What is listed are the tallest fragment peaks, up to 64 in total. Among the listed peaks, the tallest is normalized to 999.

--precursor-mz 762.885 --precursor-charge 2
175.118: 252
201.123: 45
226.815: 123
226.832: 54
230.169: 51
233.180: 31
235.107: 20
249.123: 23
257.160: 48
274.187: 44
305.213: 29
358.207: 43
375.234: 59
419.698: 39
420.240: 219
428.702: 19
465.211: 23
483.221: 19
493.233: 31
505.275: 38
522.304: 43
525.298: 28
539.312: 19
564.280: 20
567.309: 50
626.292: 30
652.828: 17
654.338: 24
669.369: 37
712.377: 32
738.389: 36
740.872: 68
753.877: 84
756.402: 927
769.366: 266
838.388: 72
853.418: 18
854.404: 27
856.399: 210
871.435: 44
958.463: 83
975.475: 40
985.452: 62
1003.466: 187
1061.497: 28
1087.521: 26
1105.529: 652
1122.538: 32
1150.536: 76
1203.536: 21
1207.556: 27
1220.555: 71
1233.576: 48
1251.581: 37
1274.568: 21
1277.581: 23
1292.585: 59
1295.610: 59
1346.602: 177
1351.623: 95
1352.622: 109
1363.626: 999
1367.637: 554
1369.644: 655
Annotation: 175.118 (y1), 201.123 (internal-TV), 235.107 (internal-FS), 249.123 (internal-FT), 257.160 (y2-NH3), 274.187 (y2), 305.213 (tag ion), 358.207 (y3-NH3), 375.234 (y3), 420.240 (b1), 483.221 (internal-SFFT), 505.275 (y4-NH3), 522.304 (y4), 539.312 (a2), 567.309 (b2), 654.338 (b3), 669.369 (y5), 738.389 (y6-H2O), 753.877 (p-H2O++), 756.402 (y6), 769.366 (b4), 838.388 (b5-H2O), 853.418 (y7-H2O), 854.404 (y7-NH3), 856.399 (b5), 871.435 (y7), 958.463 (y8), 975.475 (a6), 985.452 (b6-H2O), 1003.466 (b6), 1087.521 (y9-H2O), 1105.529 (y9), 1122.538 (a7), 1150.536 (b7), 1233.576 (b8-H2O), 1251.581 (b8)
Peptide candidates:
1) [TMTpro]-DFSDSFFTVR: confident
Chemical formula: C64[13C]7H102N14[15N]2O21 | Monoisotopic mass: 1523.7581 Da | Explained intensity: 53% | Backbone bonds with an ion: 9 of 9 | Taxon: Bdellovibrio bacteriovorus | Order not fixed by the main ion series: none

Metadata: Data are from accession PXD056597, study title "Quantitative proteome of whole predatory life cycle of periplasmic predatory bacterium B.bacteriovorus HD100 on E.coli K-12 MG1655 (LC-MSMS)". Taxon: Bdellovibrio bacteriovorus HD100. Conditions of this sample: strain: HD100 and K-12 MG1655; material: cell pellet; genotype: wild type; medium: Ca/HEPES buffer. Peptides were generated by digestion with trypsin. The data come from Orbitrap Fusion Lumos.